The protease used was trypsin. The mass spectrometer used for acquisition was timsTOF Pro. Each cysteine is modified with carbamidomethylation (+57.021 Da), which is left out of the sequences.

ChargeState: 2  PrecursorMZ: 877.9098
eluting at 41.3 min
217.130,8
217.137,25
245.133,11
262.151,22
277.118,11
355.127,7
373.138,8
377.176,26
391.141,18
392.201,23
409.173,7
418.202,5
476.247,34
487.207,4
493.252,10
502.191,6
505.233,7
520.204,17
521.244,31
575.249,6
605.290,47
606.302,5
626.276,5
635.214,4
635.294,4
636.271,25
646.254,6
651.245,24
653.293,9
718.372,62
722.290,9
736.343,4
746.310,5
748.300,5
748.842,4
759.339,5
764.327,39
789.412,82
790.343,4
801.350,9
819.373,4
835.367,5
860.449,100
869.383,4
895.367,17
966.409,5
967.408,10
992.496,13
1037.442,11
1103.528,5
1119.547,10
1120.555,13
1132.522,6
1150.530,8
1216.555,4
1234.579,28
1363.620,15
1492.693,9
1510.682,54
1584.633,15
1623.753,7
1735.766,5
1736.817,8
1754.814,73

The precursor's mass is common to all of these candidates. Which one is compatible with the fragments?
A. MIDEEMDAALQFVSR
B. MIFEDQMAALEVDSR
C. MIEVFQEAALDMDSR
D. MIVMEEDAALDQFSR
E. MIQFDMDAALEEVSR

B: MIFEDQMAALEVDSR.

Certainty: 0.99
Interpreted peaks: 217.14 a2 | 245.13 b2 | 262.15 y2 | 277.12 int(FE) | 355.13 int(EDQ-H2O) | 373.14 int(EDQ) | 377.18 y3 | 392.20 b3 | 476.25 y4 | 493.25 a4 | 505.23 int(IFED) | 520.20 int(FEDQ) | 521.24 b4 | 605.29 y5 | 636.27 b5 | 718.37 y6 | 746.31 b6-H2O | 764.33 b6 | 789.41 y7 | 860.45 y8 | 895.37 b7 | 966.41 b8 | 1037.44 b9 | 1119.55 y10 | 1120.56 y10+i | 1132.52 b10-H2O | 1150.53 b10 | 1216.56 y11-H2O | 1234.58 y11 | 1363.62 y12 | 1492.69 y13-H2O | 1510.68 y13 | 1623.75 y14 | 1754.81 p